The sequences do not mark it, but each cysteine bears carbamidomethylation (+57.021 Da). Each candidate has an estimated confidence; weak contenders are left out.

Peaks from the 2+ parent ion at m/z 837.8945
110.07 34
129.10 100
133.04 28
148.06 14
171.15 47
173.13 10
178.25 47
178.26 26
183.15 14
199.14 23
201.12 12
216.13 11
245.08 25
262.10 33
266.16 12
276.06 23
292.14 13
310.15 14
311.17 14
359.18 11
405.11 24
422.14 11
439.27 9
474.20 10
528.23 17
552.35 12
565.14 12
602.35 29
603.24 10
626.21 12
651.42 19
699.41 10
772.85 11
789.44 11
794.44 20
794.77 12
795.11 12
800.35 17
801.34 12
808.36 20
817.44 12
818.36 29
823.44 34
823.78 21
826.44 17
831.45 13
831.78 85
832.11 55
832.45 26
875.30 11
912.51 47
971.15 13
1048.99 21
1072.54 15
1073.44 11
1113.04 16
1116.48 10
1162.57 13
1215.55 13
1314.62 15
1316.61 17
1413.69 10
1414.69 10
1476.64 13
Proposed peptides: {"VVCDECPNVKLVNE": 0.99}
Formula: C69H115N19O25S2
Mass error: -0.5 ppm
Neutral mass: 1673.774 Da
Order taken from the database: P7-V9, K10-L11
Ions assigned: 148.06 [y1], 262.10 [y2], 602.35 [y5], 912.51 [y8], 1072.54 [y9], 1316.61 [y11], 1476.64 [y12], 199.14 [b2], 359.18 [b3], 474.20 [b4], 603.24 [b5], 1073.44 [b9], 1314.62 [b11], 1413.69 [b12], 245.08 [y2-NH3], 171.15 [a2], 311.17 [int PNV], 405.11 [int CDE], 439.27 [int PNVK], 552.35 [int PNVKL], 565.14 [int CDEC], 651.42 [int PNVKLV], 133.04 [Imm-C(cam)], 1414.69 [b12 isotope]

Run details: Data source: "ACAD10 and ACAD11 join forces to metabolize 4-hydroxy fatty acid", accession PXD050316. The sample material stems from Homo sapiens. The study examines how ACAD10 and ACAD11 metabolize 4-hydroxy fatty acids and how ACAD10 is internally cleaved during maturation. This dataset contains proteomic analysis of HA-tagged ACAD10 pulled down from HepG2 cells, used to map the internal cleavage site of ACAD10 by searching with trypsin or GluC (semi-specific) digestion settings. Protein cleavage by Glu-C. How were the spectra acquired? On Orbitrap Fusion Lumos, using HCD.